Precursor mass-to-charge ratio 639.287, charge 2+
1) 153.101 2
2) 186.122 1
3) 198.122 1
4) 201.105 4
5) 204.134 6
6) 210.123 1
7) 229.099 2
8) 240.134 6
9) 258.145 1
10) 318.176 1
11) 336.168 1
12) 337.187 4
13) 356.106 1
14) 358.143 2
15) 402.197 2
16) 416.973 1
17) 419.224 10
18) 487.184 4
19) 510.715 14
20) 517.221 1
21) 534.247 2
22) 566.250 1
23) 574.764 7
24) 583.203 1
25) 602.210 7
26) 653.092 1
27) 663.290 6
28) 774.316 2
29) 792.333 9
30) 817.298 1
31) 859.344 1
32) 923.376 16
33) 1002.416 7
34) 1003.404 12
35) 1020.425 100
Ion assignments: y2-H2O at 186.122 | internal PM-CO at 201.105 | y2 at 204.134 | internal PM at 229.099 | b2-H2O at 240.134 | b2 at 258.145 | y3 at 318.176 | b3-H2O at 337.187 | internal PME at 358.143 | y4-NH3 at 402.197 | y4 at 419.224 | internal PMEE at 487.184 | y9++ at 510.715 | y5-NH3 at 517.221 | y5 at 534.247 | y10-NH3++ at 566.250 | y10++ at 574.764 | internal PMEED at 602.210 | y6 at 663.290 | y7-H2O at 774.316 | y7 at 792.333 | b7 at 859.344 | y8 at 923.376 | y9-H2O at 1002.416 | y9-NH3 at 1003.404 | y9 at 1020.425
Leading candidate: [Acetyl]-SKPMEEDTNGK
Estimated probability: 0.99
PTMs: acetylation on the N-terminus; Chemical formula: C51H84N14O22S; Bonds covered: 9 of 10; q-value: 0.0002; Stretches of unproven order: G10-K11

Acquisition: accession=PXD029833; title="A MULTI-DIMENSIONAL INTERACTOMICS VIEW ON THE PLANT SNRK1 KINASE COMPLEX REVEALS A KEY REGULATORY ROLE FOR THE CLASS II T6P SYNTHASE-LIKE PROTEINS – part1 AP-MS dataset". Organism: Arabidopsis thaliana. Protein digestion was performed with trypsin.